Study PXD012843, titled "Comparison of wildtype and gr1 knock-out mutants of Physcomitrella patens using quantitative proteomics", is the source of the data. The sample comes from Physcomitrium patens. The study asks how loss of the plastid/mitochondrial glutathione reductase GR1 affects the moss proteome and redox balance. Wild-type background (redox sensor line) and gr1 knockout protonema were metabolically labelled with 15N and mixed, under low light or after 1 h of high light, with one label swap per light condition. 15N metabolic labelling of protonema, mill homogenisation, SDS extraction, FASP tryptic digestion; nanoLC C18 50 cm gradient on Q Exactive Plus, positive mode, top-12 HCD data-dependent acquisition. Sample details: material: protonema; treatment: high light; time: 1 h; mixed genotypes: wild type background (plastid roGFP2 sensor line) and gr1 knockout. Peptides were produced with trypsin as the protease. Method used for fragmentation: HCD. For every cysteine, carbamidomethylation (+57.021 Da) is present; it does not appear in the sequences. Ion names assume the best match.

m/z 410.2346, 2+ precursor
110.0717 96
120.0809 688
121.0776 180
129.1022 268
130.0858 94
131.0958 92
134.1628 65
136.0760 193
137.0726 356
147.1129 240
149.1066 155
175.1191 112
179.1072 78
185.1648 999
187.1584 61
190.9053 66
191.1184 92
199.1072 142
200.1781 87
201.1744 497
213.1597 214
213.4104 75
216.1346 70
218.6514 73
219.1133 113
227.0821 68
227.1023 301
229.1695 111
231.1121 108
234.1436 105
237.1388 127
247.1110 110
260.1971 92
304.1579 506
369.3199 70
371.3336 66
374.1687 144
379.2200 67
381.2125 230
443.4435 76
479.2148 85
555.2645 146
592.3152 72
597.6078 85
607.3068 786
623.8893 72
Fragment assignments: y1 147.1129; y2 234.1436; y3 381.2125; y5 607.3068; y5²⁺ 304.1579; b2 213.1597; y1-H2O 129.1022; y1-NH3 130.0858; y2-H2O 216.1346; a2 185.1648; internal-PE-CO 199.1072; internal-PE 227.1023; internal-PEF 374.1687; imm F 120.0809
Assignment: IVPEFSK
Match probability: 80%
Not ruled out: something unlisted (confidence 20%)
Neutral mass: 818.455 Da